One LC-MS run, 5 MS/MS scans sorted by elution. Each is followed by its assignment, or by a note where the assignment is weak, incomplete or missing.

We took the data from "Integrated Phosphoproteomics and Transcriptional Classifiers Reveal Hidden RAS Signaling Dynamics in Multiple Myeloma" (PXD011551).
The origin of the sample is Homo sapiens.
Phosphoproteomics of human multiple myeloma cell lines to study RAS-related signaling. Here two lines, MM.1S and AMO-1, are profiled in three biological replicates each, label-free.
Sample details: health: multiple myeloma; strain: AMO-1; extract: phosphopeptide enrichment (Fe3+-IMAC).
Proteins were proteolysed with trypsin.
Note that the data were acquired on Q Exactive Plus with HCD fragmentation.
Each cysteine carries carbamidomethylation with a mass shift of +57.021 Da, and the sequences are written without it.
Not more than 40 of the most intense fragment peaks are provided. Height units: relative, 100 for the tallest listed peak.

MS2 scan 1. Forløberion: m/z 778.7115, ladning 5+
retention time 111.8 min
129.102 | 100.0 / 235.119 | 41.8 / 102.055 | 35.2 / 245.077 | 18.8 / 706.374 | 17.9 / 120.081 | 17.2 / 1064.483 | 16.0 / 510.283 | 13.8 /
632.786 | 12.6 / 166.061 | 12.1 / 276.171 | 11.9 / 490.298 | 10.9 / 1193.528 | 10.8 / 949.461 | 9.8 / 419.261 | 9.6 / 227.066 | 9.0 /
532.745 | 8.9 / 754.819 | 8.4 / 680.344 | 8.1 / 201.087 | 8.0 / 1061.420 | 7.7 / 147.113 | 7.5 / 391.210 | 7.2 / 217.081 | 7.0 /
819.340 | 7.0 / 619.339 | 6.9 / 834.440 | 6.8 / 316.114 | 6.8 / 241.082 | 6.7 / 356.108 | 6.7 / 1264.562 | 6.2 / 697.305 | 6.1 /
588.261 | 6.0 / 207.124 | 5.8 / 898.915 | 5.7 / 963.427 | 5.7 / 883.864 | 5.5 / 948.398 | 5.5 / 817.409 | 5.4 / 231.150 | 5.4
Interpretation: FKPHPS[Phospho]NMM[Oxidation]SKLS[Phospho]SEDEEEDEAEDDQSEASGKK selected as M+2
Confidence: 15%
Could also be: FKPHPSNMM[Oxidation]S[Phospho]KLS[Phospho]SEDEEEDEAEDDQSEASGKK selected as M+2, 15%; FKPHPS[Phospho]NMM[Oxidation]SKLSS[Phospho]EDEEEDEAEDDQSEASGKK selected as M+2, 15%; FKPHPSNMM[Oxidation]S[Phospho]KLSS[Phospho]EDEEEDEAEDDQSEASGKK selected as M+2, 15%
Neutral mass: 3888.521 Da (M+2 peak)
Annotated peaks (top candidate):
129.102 | 100.0 y1-18 / 235.119 | 41.8 int PH / 102.055 | 35.2 imm(E) / 245.077 | 18.8 int ED / 706.374 | 17.9 y7 / 120.081 | 17.2 imm(F) / 1064.483 | 16.0 y10 / 510.283 | 13.8 b4 /
632.786 | 12.6 y12^2 / 166.061 | 12.1 ? / 276.171 | 11.9 b2 / 490.298 | 10.9 y5 / 1193.528 | 10.8 y11 / 949.461 | 9.8 y9 / 419.261 | 9.6 y4 / 227.066 | 9.0 int ED-18 /
532.745 | 8.9 y10^2 / 754.819 | 8.4 y14^2 / 680.344 | 8.1 ? / 201.087 | 8.0 int EA / 1061.420 | 7.7 b17^2 / 147.113 | 7.5 y1 / 391.210 | 7.2 ? / 217.081 | 7.0 int SE /
819.340 | 7.0 y15^2 / 619.339 | 6.9 y6 / 834.440 | 6.8 y8 / 316.114 | 6.8 int DEA / 241.082 | 6.7 ? / 356.108 | 6.7 ? / 1264.562 | 6.2 y12 / 697.305 | 6.1 y13^2 /
588.261 | 6.0 y11-18^2 / 207.124 | 5.8 int PH-28 / 898.915 | 5.7 ? / 963.427 | 5.7 ? / 883.864 | 5.5 y16^2 / 948.398 | 5.5 y17^2 / 817.409 | 5.4 y8-17 / 231.150 | 5.4 ?

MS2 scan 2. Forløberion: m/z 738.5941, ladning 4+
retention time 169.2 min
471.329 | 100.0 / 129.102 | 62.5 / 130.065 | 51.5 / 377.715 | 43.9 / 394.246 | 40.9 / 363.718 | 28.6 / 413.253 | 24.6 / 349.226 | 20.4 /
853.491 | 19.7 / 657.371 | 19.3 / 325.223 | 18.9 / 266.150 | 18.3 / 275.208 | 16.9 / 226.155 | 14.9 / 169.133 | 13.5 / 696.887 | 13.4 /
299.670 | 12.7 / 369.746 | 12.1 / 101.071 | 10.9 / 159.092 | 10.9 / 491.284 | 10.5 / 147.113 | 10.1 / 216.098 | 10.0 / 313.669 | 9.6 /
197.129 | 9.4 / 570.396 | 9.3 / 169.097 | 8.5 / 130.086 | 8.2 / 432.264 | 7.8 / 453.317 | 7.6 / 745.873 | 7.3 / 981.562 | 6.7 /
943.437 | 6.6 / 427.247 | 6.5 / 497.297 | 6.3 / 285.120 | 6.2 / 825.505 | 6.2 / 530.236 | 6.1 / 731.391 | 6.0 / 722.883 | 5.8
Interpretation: KPPAPPS[Phospho]PVQSQS[Phospho]PSTNWS[Phospho]PAVPVKK
Confidence: 50%
Could also be: KPPAPPS[Phospho]PVQSQS[Phospho]PS[Phospho]TNWSPAVPVKK, 15%; KPPAPPS[Phospho]PVQS[Phospho]QSPSTNWS[Phospho]PAVPVKK, 15%; KPPAPPS[Phospho]PVQSQS[Phospho]PST[Phospho]NWSPAVPVKK, 10%
Organism: Homo sapiens | Neutral mass: 2950.347 Da
Annotated peaks (top candidate):
471.329 | 100.0 y4 / 129.102 | 62.5 y1-18 / 130.065 | 51.5 ? / 377.715 | 43.9 b8-98^2 / 394.246 | 40.9 b4 / 363.718 | 28.6 ? / 413.253 | 24.6 ? / 349.226 | 20.4 ? /
853.491 | 19.7 b9-98 / 657.371 | 19.3 b7-98 / 325.223 | 18.9 int PVK / 266.150 | 18.3 int PPA / 275.208 | 16.9 y2 / 226.155 | 14.9 b2 / 169.133 | 13.5 int PV-28 / 696.887 | 13.4 y13-98^2 /
299.670 | 12.7 ? / 369.746 | 12.1 y7^2 / 101.071 | 10.9 imm(Q) / 159.092 | 10.9 imm(W) / 491.284 | 10.5 ? / 147.113 | 10.1 y1 / 216.098 | 10.0 int QS / 313.669 | 9.6 ? /
197.129 | 9.4 int PV / 570.396 | 9.3 y5 / 169.097 | 8.5 int PA / 130.086 | 8.2 y1-17 / 432.264 | 7.8 ? / 453.317 | 7.6 y4-18 / 745.873 | 7.3 y13^2 / 981.562 | 6.7 ? /
943.437 | 6.6 ? / 427.247 | 6.5 b9-98^2 / 497.297 | 6.3 y9-98^2 / 285.120 | 6.2 ? / 825.505 | 6.2 ? / 530.236 | 6.1 ? / 731.391 | 6.0 ? / 722.883 | 5.8 ?

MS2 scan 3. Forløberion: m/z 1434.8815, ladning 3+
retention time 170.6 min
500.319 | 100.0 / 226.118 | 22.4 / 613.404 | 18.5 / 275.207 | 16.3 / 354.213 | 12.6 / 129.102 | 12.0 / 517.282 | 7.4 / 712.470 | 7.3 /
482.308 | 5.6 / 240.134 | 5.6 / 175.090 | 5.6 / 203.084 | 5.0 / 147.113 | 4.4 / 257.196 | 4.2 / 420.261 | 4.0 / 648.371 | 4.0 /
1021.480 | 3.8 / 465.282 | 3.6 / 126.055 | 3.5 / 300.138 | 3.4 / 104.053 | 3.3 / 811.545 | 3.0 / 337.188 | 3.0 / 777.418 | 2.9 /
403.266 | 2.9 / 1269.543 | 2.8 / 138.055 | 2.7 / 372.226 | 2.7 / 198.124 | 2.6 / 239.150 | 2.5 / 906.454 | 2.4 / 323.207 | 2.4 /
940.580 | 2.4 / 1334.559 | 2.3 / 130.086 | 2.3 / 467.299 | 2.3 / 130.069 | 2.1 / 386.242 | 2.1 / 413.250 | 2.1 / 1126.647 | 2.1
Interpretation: MAPPPKEVEEDS[Phospho]EDEEMS[Phospho]EDEEDDSS[Phospho]GEEVVIPQKK
Confidence: 20%
Could also be: MAPPPKEVEEDS[Phospho]EDEEMS[Phospho]EDEEDDS[Phospho]SGEEVVIPQKK, 20%; MAPPPKEVEEDS[Phospho]EDEEMSEDEEDDS[Phospho]S[Phospho]GEEVVIPQKK, 20%; MAPPPKEVEEDSEDEEMS[Phospho]EDEEDDS[Phospho]S[Phospho]GEEVVIPQKK, 15%
Neutral mass: 4301.623 Da
Annotated peaks (top candidate):
500.319 | 100.0 y4 / 226.118 | 22.4 int PQ / 613.404 | 18.5 y5 / 275.207 | 16.3 y2 / 354.213 | 12.6 int PQK / 129.102 | 12.0 y1-18 / 517.282 | 7.4 ? / 712.470 | 7.3 y6 /
482.308 | 5.6 y4-18 / 240.134 | 5.6 ? / 175.090 | 5.6 a2 / 203.084 | 5.0 b2 / 147.113 | 4.4 y1 / 257.196 | 4.2 y2-18 / 420.261 | 4.0 int PPPK / 648.371 | 4.0 int PPPKEV /
1021.480 | 3.8 ? / 465.282 | 3.6 ? / 126.055 | 3.5 ? / 300.138 | 3.4 b3 / 104.053 | 3.3 imm(M) / 811.545 | 3.0 y7 / 337.188 | 3.0 ? / 777.418 | 2.9 ? /
403.266 | 2.9 y3 / 1269.543 | 2.8 ? / 138.055 | 2.7 ? / 372.226 | 2.7 ? / 198.124 | 2.6 int PQ-28 / 239.150 | 2.5 ? / 906.454 | 2.4 ? / 323.207 | 2.4 int PPK /
940.580 | 2.4 y8 / 1334.559 | 2.3 ? / 130.086 | 2.3 y1-17 / 467.299 | 2.3 int IPQK / 130.069 | 2.1 ? / 386.242 | 2.1 y3-17 / 413.250 | 2.1 ? / 1126.647 | 2.1 y10

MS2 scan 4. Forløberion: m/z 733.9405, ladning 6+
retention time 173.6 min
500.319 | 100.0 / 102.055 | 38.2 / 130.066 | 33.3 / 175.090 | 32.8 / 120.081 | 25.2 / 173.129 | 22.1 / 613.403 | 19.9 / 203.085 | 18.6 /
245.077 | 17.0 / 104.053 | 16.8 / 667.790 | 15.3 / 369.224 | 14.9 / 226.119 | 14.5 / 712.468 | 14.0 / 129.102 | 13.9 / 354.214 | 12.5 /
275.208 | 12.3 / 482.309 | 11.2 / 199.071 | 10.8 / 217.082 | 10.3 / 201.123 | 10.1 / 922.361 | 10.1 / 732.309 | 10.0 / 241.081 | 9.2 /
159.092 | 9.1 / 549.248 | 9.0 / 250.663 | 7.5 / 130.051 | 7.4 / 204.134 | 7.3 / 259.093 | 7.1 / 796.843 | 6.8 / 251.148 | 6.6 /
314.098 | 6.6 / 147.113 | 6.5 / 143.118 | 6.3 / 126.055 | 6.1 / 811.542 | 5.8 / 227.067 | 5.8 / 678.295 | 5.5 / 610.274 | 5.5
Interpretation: MAPPPKEVEEDS[Phospho]EDEEM[Oxidation]S[Phospho]EDEEDDS[Phospho]S[Phospho]GEEVVIPQKK
Confidence: 40%
Neutral mass: 4397.599 Da
Annotated peaks:
500.319 | 100.0 y4 / 102.055 | 38.2 imm(E) / 130.066 | 33.3 ? / 175.090 | 32.8 a2 / 120.081 | 25.2 ? / 173.129 | 22.1 ? / 613.403 | 19.9 y5 / 203.085 | 18.6 b2 /
245.077 | 17.0 ? / 104.053 | 16.8 imm(M) / 667.790 | 15.3 ? / 369.224 | 14.9 ? / 226.119 | 14.5 ? / 712.468 | 14.0 y6 / 129.102 | 13.9 y1-18 / 354.214 | 12.5 int PQK /
275.208 | 12.3 y2 / 482.309 | 11.2 y4-18 / 199.071 | 10.8 ? / 217.082 | 10.3 ? / 201.123 | 10.1 ? / 922.361 | 10.1 ? / 732.309 | 10.0 ? / 241.081 | 9.2 ? /
159.092 | 9.1 ? / 549.248 | 9.0 ? / 250.663 | 7.5 y4^2 / 130.051 | 7.4 ? / 204.134 | 7.3 ? / 259.093 | 7.1 ? / 796.843 | 6.8 ? / 251.148 | 6.6 ? /
314.098 | 6.6 ? / 147.113 | 6.5 y1 / 143.118 | 6.3 ? / 126.055 | 6.1 ? / 811.542 | 5.8 y7 / 227.067 | 5.8 ? / 678.295 | 5.5 ? / 610.274 | 5.5 ?

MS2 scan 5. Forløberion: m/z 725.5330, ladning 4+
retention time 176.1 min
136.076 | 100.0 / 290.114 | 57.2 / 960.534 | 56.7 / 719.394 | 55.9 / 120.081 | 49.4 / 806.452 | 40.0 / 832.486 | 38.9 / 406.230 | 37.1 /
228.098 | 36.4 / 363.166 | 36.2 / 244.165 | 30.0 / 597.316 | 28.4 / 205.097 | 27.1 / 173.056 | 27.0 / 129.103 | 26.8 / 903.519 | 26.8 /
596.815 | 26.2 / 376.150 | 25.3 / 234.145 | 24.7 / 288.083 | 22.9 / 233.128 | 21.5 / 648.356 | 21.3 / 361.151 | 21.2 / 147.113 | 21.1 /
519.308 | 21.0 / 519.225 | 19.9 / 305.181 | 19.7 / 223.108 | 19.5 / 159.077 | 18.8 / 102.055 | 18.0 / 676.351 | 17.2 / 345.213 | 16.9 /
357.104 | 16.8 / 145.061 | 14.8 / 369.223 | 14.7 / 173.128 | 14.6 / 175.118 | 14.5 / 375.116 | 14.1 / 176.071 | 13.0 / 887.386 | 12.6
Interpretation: DGDSYDPYDFS[Phospho]DTEEEM[Oxidation]PQVHTPK selected as M+1
Confidence: 45%
Could also be: DGDSYDPYDFSDT[Phospho]EEEM[Oxidation]PQVHTPK selected as M+1, 15%; DGDSYDPY[Phospho]DFSDTEEEM[Oxidation]PQVHTPK selected as M+1, 15%; DGDSY[Phospho]DPYDFSDTEEEM[Oxidation]PQVHTPK selected as M+1, 5%
Organism: Homo sapiens | Neutral mass: 2898.103 Da (M+1 peak)
Annotated peaks (top candidate):
136.076 | 100.0 imm(Y) / 290.114 | 57.2 ? / 960.534 | 56.7 ? / 719.394 | 55.9 ? / 120.081 | 49.4 imm(F) / 806.452 | 40.0 y7 / 832.486 | 38.9 ? / 406.230 | 37.1 ? /
228.098 | 36.4 ? / 363.166 | 36.2 ? / 244.165 | 30.0 y2 / 597.316 | 28.4 ? / 205.097 | 27.1 ? / 173.056 | 27.0 b2 / 129.103 | 26.8 y1-18 / 903.519 | 26.8 ? /
596.815 | 26.2 ? / 376.150 | 25.3 int YDP / 234.145 | 24.7 ? / 288.083 | 22.9 b3 / 233.128 | 21.5 y4-17^2 / 648.356 | 21.3 ? / 361.151 | 21.2 ? / 147.113 | 21.1 y1 /
519.308 | 21.0 ? / 519.225 | 19.9 ? / 305.181 | 19.7 ? / 223.108 | 19.5 ? / 159.077 | 18.8 ? / 102.055 | 18.0 imm(E) / 676.351 | 17.2 ? / 345.213 | 16.9 y3 /
357.104 | 16.8 b4-18 / 145.061 | 14.8 a2 / 369.223 | 14.7 ? / 173.128 | 14.6 ? / 175.118 | 14.5 ? / 375.116 | 14.1 b4 / 176.071 | 13.0 ? / 887.386 | 12.6 ?